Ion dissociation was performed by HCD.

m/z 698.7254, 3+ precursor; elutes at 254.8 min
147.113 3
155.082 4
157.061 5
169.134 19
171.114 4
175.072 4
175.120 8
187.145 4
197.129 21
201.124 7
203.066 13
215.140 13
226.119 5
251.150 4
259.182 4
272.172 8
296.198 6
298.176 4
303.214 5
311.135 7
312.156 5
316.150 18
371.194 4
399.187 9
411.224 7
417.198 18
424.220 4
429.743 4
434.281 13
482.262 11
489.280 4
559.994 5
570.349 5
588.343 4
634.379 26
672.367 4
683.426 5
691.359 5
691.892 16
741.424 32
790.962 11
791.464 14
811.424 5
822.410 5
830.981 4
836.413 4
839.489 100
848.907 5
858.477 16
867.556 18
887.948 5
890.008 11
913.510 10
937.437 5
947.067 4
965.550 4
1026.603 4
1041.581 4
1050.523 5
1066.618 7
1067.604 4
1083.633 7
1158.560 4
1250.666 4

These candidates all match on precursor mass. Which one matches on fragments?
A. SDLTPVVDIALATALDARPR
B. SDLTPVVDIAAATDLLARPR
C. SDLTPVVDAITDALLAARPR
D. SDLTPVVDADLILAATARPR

Candidate C. Matched b and y fragment ions: 12 for A, 12 for B, 16 for C and 11 for D.

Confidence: 99%
Fragment assignments:
| m/z | ion |
|---|---|
| 169.13 | internal PV-CO |
| 175.07 | a2 |
| 175.12 | y1 |
| 187.15 | internal LT-CO |
| 197.13 | internal PV |
| 203.07 | b2 |
| 215.14 | internal LT |
| 272.17 | y2 |
| 296.20 | internal PVV |
| 298.18 | internal TPV |
| 316.15 | b3 |
| 399.19 | b4-H2O |
| 411.22 | internal PVVD |
| 417.20 | b4 |
| 434.28 | y8++ |
| 482.26 | internal PVVDA |
| 570.35 | y5 |
| 634.38 | y12++ |
| 683.43 | y6 |
| 691.89 | y13++ |
| 741.42 | y14++ |
| 790.96 | y15++ |
| 791.46 | y15++ iso1 |
| 830.98 | y16-NH3++ |
| 839.49 | y16++ |
| 867.56 | y8 |
| 890.01 | y17++ |
| 965.55 | y9-NH3 |
| 1083.63 | y10 |